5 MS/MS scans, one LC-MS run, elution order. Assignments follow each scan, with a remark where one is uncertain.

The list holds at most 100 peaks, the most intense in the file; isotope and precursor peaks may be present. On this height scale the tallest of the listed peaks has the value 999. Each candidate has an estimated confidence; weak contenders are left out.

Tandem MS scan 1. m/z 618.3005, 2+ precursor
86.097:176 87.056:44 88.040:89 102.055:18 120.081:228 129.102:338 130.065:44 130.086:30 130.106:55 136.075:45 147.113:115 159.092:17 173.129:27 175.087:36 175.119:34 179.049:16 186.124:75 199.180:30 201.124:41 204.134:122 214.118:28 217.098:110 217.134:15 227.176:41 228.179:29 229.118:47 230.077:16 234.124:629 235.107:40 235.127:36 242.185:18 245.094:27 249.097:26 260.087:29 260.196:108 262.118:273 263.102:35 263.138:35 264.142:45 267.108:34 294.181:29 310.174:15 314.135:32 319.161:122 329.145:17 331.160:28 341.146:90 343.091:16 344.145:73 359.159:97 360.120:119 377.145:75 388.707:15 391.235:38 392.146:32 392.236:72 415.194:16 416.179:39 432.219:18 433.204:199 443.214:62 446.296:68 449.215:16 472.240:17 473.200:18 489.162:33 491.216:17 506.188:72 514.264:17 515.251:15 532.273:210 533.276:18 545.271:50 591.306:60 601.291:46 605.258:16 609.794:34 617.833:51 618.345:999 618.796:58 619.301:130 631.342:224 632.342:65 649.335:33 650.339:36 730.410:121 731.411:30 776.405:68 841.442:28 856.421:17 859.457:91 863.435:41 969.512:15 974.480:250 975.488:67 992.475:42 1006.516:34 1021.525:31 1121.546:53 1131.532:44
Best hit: NFDEVVVNN[Deamidated]GK [0.99]
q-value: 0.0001
Precursor neutral mass: 1234.586 Da
Fragment ions: 87.06 is a1; 88.04 is imm. D; 102.06 is imm. E; 120.08 is imm. F; 129.10 is y1-18; 130.09 is y1-17; 130.11 is y1-18 isotope; 147.11 is y1; 186.12 is y2-18; 201.12 is internal EV-28; 204.13 is y2; 214.12 is internal VN; 229.12 is internal EV; 230.08 is internal NN[Deamidated]; 234.12 is a2; 235.11 is internal FD-28; 235.13 is a2 isotope; 245.09 is b2-17; 262.12 is b2; 263.10 is internal FD; 319.16 is y3; 329.15 is internal VNN[Deamidated]; 344.15 is internal DEV; 360.12 is b3-17; 377.15 is b3; 392.15 is internal FDE; 415.19 is y4-18; 416.18 is y4-17; 433.20 is y4; 443.21 is internal DEVV; 489.16 is b4-17; 491.22 is internal FDEV; 506.19 is b4; 515.25 is y5-17; 532.27 is y5; 533.28 is y5 isotope; 605.26 is b5; 631.34 is y6; 632.34 is y6 isotope; 730.41 is y7; 731.41 is y7 isotope; 841.44 is y8-18; 859.46 is y8; 974.48 is y9; 975.49 is y9 isotope; 1121.55 is y10

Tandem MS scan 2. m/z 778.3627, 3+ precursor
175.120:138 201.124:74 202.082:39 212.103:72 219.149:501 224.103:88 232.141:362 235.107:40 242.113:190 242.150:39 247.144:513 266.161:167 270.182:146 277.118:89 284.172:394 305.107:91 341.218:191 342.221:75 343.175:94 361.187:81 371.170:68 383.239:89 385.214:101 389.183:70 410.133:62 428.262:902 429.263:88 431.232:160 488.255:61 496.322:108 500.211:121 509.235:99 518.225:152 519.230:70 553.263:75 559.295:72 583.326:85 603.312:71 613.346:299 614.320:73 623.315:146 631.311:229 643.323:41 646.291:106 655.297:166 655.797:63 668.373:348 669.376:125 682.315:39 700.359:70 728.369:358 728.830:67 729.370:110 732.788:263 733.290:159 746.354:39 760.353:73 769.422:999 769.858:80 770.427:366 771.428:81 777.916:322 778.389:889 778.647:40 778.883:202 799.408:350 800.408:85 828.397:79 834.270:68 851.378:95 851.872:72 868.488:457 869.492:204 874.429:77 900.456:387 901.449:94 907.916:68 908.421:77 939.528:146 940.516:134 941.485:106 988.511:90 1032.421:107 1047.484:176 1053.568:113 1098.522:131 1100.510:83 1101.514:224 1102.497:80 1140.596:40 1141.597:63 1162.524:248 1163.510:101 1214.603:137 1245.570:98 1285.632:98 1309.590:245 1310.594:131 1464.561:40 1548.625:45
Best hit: GPSFEINDGN[Deamidated]C[Carbamidomethyl]SNAVTGDLVHK picked at isotope +1 [0.85]
Precursor neutral mass: 2332.066 Da (M+1 peak)
Fragment ions: 224.10 is b3-18; 242.11 is b3; 266.16 is y2-18; 284.17 is y2; 361.19 is a4; 371.17 is b4-18; 383.24 is y3; 385.21 is y7^2; 389.18 is b4; 496.32 is y4; 500.21 is b5-18; 518.23 is b5; 519.23 is b5 isotope; 603.31 is a6; 631.31 is b6; 668.37 is y6; 669.38 is y6 isotope; 769.42 is y7; 770.43 is y7 isotope; 771.43 is y7 2nd isotope; 851.38 is y16^2; 868.49 is y8; 869.49 is y8 isotope; 907.92 is y17^2; 908.42 is y17^2 isotope; 939.53 is y9; 1032.42 is b10; 1053.57 is y10; 1140.60 is y11; 1141.60 is y11 isotope; 1464.56 is b14

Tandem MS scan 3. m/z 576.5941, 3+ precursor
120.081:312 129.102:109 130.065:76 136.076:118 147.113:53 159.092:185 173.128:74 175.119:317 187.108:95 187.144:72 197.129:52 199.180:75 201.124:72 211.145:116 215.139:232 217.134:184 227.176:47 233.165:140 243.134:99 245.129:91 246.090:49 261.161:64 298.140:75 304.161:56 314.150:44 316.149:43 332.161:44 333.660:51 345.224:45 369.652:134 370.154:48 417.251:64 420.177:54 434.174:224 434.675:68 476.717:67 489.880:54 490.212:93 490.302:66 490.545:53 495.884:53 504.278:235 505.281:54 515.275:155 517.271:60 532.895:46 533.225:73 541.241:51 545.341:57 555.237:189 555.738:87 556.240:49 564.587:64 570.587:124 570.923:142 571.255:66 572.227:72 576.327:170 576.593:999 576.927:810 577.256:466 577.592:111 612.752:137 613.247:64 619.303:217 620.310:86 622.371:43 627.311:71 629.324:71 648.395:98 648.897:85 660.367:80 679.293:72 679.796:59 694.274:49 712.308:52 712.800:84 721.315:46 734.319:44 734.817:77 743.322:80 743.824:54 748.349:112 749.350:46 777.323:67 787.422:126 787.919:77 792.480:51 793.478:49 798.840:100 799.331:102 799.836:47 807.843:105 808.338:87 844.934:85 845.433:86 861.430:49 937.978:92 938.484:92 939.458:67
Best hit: LEQTLDELEDSLER and a calcium ion in place of two protons (+37.947 Da), position not fixed by the fragments [0.90]
Precursor neutral mass: 1726.760 Da
Fragment ions: 175.12 is y1; 215.14 is a2; 243.13 is b2; 298.14 is internal DSL-18; 304.16 is y2; 316.15 is internal DSL; 495.88 is y12^3; 504.28 is y4; 505.28 is y4 isotope; 570.59 is parent-18^3; 570.92 is parent-18^3 isotope; 571.26 is parent-18^3 2nd isotope; 572.23 is y9^2; 576.59 is parent^3; 576.93 is parent^3 isotope; 619.30 is y5; 620.31 is y5 isotope; 679.29 is y11^2; 679.80 is y11^2 isotope; 734.32 is y12-18^2; 734.82 is y12-18^2 isotope; 743.32 is y12^2; 743.82 is y12^2 isotope; 748.35 is y6; 749.35 is y6 isotope; 798.84 is y13-18^2; 799.33 is y13-17^2; 799.84 is y13-17^2 isotope; 807.84 is y13^2; 808.34 is y13^2 isotope; 861.43 is y7

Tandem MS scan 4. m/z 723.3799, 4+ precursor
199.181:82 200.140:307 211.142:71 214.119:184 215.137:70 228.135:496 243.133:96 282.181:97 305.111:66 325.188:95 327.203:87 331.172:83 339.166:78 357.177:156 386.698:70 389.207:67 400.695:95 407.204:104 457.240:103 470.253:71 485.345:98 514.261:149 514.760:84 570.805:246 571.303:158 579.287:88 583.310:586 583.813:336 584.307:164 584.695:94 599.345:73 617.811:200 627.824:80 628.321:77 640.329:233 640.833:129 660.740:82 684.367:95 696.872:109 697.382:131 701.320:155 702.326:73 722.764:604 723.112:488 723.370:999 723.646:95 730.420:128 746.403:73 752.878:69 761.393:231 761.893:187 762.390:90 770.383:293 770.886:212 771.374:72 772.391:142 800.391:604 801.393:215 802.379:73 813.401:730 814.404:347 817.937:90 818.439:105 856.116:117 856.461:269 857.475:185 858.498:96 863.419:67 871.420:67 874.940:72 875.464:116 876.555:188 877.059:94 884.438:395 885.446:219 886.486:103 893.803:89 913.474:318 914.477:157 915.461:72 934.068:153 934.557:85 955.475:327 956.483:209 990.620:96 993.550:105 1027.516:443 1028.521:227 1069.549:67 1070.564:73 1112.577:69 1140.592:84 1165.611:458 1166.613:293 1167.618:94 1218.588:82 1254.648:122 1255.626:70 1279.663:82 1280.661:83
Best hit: SSRPSEGVLNLNIELNPLAAPHFEAGR picked at isotope +2 [0.90] or SSRPSEGVLNLN[Deamidated]IELNPLAAPHFEAGR picked at isotope +1 [0.10]
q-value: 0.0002
Precursor neutral mass: 2889.490 Da (M+2 peak)
Fragment ions under the best match: 200.14 is internal LN-28; 211.14 is internal PL; 215.14 is internal IE-28; 228.14 is internal LN; 243.13 is internal IE; 282.18 is internal PLA; 325.19 is internal LNP; 327.20 is internal VLN; 331.17 is b3; 339.17 is internal NIE-18; 357.18 is internal NIE; 389.21 is y11^3; 400.70 is b8^2; 407.20 is y7^2; 457.24 is b9^2; 514.26 is b10^2; 514.76 is b10^2 isotope; 570.81 is b11^2; 571.30 is b11^2 isotope; 579.29 is y5; 583.31 is y11^2; 583.81 is y11^2 isotope; 627.82 is b12^2; 628.32 is b12^2 isotope; 640.33 is y12^2; 640.83 is y12^2 isotope; 684.37 is b13^2; 696.87 is y13^2; 701.32 is b7; 702.33 is b7 isotope; 752.88 is y14-17^2; 761.39 is y14^2; 761.89 is y14^2 isotope; 762.39 is y14^2 2nd isotope; 772.39 is a8; 800.39 is b8; 801.39 is b8 isotope; 813.40 is y7; 814.40 is y7 isotope; 817.94 is y15^2; 818.44 is y15^2 isotope; 884.44 is y8; 885.45 is y8 isotope; 913.47 is b9; 914.48 is b9 isotope; 955.48 is y9; 956.48 is y9 isotope; 1027.52 is b10; 1028.52 is b10 isotope; 1140.59 is b11; 1165.61 is y11; 1166.61 is y11 isotope; 1167.62 is y11 2nd isotope; 1254.65 is b12; 1279.66 is y12; 1280.66 is y12 isotope

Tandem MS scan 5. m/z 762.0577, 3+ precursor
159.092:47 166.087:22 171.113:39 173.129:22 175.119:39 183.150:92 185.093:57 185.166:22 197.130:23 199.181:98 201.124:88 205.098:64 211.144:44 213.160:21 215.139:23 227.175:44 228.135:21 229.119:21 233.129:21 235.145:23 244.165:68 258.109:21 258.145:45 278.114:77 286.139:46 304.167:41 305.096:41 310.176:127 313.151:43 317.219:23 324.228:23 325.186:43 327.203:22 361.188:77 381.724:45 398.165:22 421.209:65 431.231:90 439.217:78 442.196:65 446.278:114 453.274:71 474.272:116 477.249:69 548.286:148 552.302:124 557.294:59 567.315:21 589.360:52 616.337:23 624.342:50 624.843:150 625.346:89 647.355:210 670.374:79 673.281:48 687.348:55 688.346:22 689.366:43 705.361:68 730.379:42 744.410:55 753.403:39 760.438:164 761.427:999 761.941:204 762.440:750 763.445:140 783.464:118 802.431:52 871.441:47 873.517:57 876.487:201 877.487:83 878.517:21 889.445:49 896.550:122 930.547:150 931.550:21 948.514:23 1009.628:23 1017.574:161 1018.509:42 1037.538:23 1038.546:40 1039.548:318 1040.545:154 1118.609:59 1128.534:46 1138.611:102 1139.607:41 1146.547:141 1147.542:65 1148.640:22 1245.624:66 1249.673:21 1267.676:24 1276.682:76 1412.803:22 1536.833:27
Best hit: FGVGISGSPSQQ[Deamidated]VYNPILEYK [0.70] or FGVGISGSPSQ[Deamidated]QVYNPILEYK [0.25]
Precursor neutral mass: 2283.151 Da
Fragment ions under the best match: 205.10 is b2; 258.15 is internal GIS; 304.17 is b3; 310.18 is y2; 313.15 is internal PSQ; 324.23 is internal PIL; 325.19 is internal NPI; 327.20 is internal GVGI; 361.19 is b4; 381.72 is y6^2; 421.21 is y3-18; 439.22 is y3; 442.20 is internal PSQQ[Deamidated]; 446.28 is a5; 453.27 is internal PILE; 474.27 is b5; 552.30 is y4; 616.34 is internal PILEY; 687.35 is b8-18; 688.35 is b8-18 isotope; 689.37 is y11-18^2; 705.36 is b8; 871.44 is b10-18; 876.49 is y7; 877.49 is y7 isotope; 889.45 is b10; 1039.55 is y8; 1040.55 is y8 isotope; 1128.53 is b12-18; 1138.61 is y9; 1139.61 is y9 isotope; 1146.55 is b12; 1147.54 is b12 isotope; 1245.62 is b13; 1267.68 is y10

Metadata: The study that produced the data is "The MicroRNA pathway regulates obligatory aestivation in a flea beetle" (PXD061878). Material from Psylliodes chrysocephalus was analysed. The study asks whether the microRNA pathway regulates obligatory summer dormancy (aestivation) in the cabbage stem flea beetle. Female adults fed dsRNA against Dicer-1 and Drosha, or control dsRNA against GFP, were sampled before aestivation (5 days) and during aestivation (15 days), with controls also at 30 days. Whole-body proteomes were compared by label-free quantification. Sample conditions: material: whole body, adult females (pool of 4). The proteins had been digested by trypsin. Instrument used: Q Exactive. Fragmentation used: HCD.